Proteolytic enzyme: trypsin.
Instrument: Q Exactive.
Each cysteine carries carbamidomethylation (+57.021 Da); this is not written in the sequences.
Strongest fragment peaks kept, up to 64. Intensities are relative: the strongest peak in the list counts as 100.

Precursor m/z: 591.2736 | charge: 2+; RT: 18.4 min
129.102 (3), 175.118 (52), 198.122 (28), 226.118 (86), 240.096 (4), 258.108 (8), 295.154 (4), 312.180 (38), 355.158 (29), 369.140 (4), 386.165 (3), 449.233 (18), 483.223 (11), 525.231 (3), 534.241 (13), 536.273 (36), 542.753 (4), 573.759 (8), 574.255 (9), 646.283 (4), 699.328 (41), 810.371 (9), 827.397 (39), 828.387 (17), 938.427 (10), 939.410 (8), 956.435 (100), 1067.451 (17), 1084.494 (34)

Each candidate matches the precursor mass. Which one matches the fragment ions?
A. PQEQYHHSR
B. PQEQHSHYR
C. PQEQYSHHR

C.

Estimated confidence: almost certain
Peak labels:
* 175.118 = y1
* 198.122 = a2
* 226.118 = b2
* 240.096 = int. QE-H2O
* 258.108 = int. QE
* 295.154 = y2-NH3
* 312.180 = y2
* 355.158 = b3
* 386.165 = int. QEQ
* 449.233 = y3
* 483.223 = b4
* 534.241 = y8-NH3^2+
* 536.273 = y4
* 542.753 = y8^2+
* 646.283 = b5
* 699.328 = y5
* 810.371 = y6-NH3
* 827.397 = y6
* 938.427 = y7-H2O
* 939.410 = y7-NH3
* 956.435 = y7
* 1067.451 = y8-NH3
* 1084.494 = y8